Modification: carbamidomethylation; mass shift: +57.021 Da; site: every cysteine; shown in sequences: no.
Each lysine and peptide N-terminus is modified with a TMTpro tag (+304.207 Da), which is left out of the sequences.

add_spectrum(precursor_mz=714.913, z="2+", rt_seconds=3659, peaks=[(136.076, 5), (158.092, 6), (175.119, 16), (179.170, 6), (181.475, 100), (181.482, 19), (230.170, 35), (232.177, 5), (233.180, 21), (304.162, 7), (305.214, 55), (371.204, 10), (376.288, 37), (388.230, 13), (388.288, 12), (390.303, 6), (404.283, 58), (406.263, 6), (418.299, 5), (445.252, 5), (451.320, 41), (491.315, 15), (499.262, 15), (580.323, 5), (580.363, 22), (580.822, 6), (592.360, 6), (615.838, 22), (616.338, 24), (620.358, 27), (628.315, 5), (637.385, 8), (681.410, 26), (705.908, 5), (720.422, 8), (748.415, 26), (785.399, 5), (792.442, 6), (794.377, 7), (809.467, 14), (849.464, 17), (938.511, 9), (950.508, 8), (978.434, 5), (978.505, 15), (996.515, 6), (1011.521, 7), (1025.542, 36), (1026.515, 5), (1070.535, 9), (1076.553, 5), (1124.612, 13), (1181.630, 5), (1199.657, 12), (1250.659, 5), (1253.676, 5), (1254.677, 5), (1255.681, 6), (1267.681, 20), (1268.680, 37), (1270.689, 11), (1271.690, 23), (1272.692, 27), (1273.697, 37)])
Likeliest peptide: VSEGATEK [about even, 45%]; alternatively VSEGAETK [less likely, 30%]
Two adjacent residues could be the other way round.
Observed mass: 1427.811 Da
Peak annotations under the best match:
whole tag	305.214
a1+	376.288
b1+	404.283
y1+	451.320
b2+	491.315
y2+	580.363
a3+	592.360
b3+	620.358
y3+	681.410
precursor-H2O++	705.908
a5+	720.422
b5+	748.415
y5-NH3+	792.442
y5+	809.467
b6+	849.464
y6+	938.511
a7+	950.508
b7+	978.505
y7+	1025.542

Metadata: Organisms in this study: Homo sapiens and Mus musculus. Conditions of this sample: run type: fraction series; material: hippocampus; tmt channels: wild type and Crbn knockout mice (4 each); fraction: 14. Enzyme: trypsin. Acquisition details: instrument Orbitrap Eclipse, fragmentation HCD.